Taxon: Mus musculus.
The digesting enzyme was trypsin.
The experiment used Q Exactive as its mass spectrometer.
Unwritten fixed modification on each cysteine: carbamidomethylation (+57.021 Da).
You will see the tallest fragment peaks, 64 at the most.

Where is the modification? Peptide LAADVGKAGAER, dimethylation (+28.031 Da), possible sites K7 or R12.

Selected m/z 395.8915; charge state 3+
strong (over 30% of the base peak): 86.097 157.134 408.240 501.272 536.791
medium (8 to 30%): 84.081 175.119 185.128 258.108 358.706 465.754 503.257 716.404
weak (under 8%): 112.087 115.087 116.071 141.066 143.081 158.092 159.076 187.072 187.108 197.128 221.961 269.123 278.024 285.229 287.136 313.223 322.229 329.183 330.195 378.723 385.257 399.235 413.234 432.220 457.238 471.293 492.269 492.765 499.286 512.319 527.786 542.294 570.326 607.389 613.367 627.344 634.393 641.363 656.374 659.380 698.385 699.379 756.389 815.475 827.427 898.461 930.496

On the basis of y1 at 175.119, y4 at 432.220 and y5 at 503.257, the site that fits is K7, not R12. Assigned site K7: LAADVGK[Dimethyl]AGAER.

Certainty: probable, 90%
Annotated peaks: immonium L/I (86.097), immonium R-NH3 (112.087), int(AA-CO) (115.087), int(AA) (143.081), a2 (157.134), y1-NH3 (158.092), int(AD-CO) (159.076), y1 (175.119), b2 (185.128), int(AD) (187.072), int(AAD) (258.108), y2-NH3 (287.136), int(VGK[Dimethyl]) (313.223), y6^2+ (330.195), y7^2+ (358.706), y8-H2O^2+ (399.235), y8^2+ (408.240), y4 (432.220), y9-NH3^2+ (457.238), y9^2+ (465.754), y10-H2O^2+ (492.269), y10^2+ (501.272), y5 (503.257), y11-H2O^2+ (527.786), y11^2+ (536.791), y6 (659.380), y7-NH3 (699.379), y7 (716.404), y8 (815.475), y9 (930.496)